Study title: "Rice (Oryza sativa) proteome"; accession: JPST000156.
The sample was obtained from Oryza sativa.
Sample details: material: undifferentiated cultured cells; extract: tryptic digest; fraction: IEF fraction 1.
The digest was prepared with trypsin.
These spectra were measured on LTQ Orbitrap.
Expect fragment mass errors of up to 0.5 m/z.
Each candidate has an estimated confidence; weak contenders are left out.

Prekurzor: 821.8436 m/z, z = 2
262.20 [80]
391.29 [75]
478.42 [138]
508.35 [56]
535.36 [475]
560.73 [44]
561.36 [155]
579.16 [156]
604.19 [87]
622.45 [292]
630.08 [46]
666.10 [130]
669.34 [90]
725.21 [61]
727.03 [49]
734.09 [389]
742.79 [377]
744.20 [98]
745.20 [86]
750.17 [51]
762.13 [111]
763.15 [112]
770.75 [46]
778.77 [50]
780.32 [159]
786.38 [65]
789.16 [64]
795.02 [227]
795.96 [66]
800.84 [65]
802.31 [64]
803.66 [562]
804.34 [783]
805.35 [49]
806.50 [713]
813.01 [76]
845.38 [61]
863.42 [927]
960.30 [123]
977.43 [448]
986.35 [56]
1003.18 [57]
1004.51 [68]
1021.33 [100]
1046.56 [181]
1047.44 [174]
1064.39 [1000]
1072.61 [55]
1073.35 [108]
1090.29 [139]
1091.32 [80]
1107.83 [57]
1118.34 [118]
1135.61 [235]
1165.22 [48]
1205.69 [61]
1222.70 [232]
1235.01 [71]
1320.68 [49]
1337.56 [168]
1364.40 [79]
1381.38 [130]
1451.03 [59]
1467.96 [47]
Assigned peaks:
262.20  y2
391.29  y3
478.42  y4
508.35  b5
535.36  y5
561.36  b6-H2O
579.16  b6
604.19  y6-H2O
622.45  y6
666.10  b7
669.34  y14++
734.09  y15-H2O++
742.79  y15++
762.13  b8-H2O
780.32  b8
806.50  y8
813.01  parent-H2O++
845.38  y9-H2O
863.42  y9
960.30  y10-NH3
977.43  y10
1004.51  b11-NH3
1021.33  b11
1046.56  y11-H2O
1064.39  y11
1090.29  b12-H2O
1118.34  y12-NH3
1135.61  y12
1222.70  y13
1320.68  y14-NH3
1337.56  y14
1364.40  b15-NH3
1381.38  b15
Candidate peptides:
- SAFDSASNGPSSGSESR (0.99)
Molecular formula: C64H99N21O30
Calculated monoisotopic mass: 1641.6867 Da
Error: -8.5 ppm
Matched intensity: 69%
Cleavages seen: 13 of 16
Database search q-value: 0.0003
Source protein: dynamin GTPase (Os06g0247800, Q654U5)
Protein positions: 857-873
Species: Oryza sativa
Order not fixed by the main ion series: S1-A2, P10-S11, S16-R17